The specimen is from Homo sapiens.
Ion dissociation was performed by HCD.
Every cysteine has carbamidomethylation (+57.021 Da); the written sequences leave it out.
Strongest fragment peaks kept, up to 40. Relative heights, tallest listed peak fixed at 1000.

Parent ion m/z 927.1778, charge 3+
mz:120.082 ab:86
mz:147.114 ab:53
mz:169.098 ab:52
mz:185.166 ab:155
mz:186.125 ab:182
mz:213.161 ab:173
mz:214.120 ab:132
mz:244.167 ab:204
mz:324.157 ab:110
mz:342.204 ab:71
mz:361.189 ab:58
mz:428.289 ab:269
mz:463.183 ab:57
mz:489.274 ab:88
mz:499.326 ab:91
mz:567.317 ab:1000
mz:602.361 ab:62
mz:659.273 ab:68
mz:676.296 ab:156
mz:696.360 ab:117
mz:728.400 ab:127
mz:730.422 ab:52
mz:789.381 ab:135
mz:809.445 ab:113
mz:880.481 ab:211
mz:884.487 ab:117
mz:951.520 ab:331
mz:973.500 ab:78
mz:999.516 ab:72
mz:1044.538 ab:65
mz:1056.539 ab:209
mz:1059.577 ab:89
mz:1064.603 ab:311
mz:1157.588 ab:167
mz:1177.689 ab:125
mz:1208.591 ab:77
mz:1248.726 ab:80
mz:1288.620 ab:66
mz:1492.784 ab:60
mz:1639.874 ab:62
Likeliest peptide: SALTQKGLKNVFDEAILAALEPPEPK
Certainty: probable
Alternatives: none in contention
Mods: none
Matched intensity: 57%
Source protein: Cell division control protein 42 homolog (CDC42, P60953)
Location: 158-183
Order not fixed by the main ion series: S1-V11, D13-E14, P22-E24
Matched peaks:
y5	567.317
y9	951.520
y10	1064.603
y8	880.481
y2	244.167
int KG	186.125
int NV	214.120
y11	1177.689
y6	696.360
y7	809.445
int EPP	324.157
immonium F	120.082
y12	1248.726
y15	1639.874
y14	1492.784
int NVF	361.189
int FDEA	463.183
y1	147.114
Probable co-eluting peptide: IVEFLQSFDEITAMTGDGVNDAPALK (3+), giving b2 213.161, b3 342.204, y4 428.289, b4 489.274, y5 499.326, b5 602.361, y7 728.400, b6 730.422, y9 884.487, y10 999.516, y11 1056.539, y12 1157.588, b10 1208.591, y13 1288.620